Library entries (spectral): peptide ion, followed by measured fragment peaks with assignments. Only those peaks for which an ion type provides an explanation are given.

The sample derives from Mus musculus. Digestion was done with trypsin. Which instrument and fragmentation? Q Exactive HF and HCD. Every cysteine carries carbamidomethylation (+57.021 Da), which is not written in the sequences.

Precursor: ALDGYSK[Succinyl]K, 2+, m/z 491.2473
797.37 : 25 <y6>
779.35 : 4 <y6-H2O>
682.34 : 14 <y5>
625.32 : 3 <y4>
462.26 : 15 <y3>
375.22 : 11 <y2>
357.21 : 3 <y2-H2O>
336.12 : 4 <internal DGY>
316.15 : 6 <internal SK[Succinyl]>
300.15 : 4 <b3>
298.14 : 4 <internal SK[Succinyl]-H2O>
229.12 : 6 <internal LD>
201.12 : 4 <internal LD-CO>
185.13 : 23 <b2>
157.13 : 100 <a2>
147.11 : 13 <y1>
136.08 : 16 <imm(Y)>
130.09 : 7 <y1-NH3>
129.10 : 18 <y1-H2O>
Confidence in the match: high

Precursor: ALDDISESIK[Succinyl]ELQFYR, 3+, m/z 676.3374
1083.55 : 19 <y7>
855.43 : 47 <y6>
726.39 : 36 <y5>
613.31 : 44 <y4>
597.28 : 11 <b6-H2O>
485.25 : 33 <y3>
415.18 : 29 <b4>
358.16 : 13 <internal K[Succinyl]E>
344.14 : 21 <internal LDD>
338.18 : 22 <y2>
300.15 : 13 <b3>
229.12 : 11 <internal LD>
217.08 : 13 <internal SE>
201.12 : 70 <internal IS>
185.13 : 37 <b2>
175.12 : 54 <y1>
173.13 : 42 <internal IS-CO>
157.13 : 100 <a2>
136.08 : 40 <imm(Y)>
120.08 : 56 <imm(F)>
101.07 : 10 <imm(Q)>
Confidence in the match: high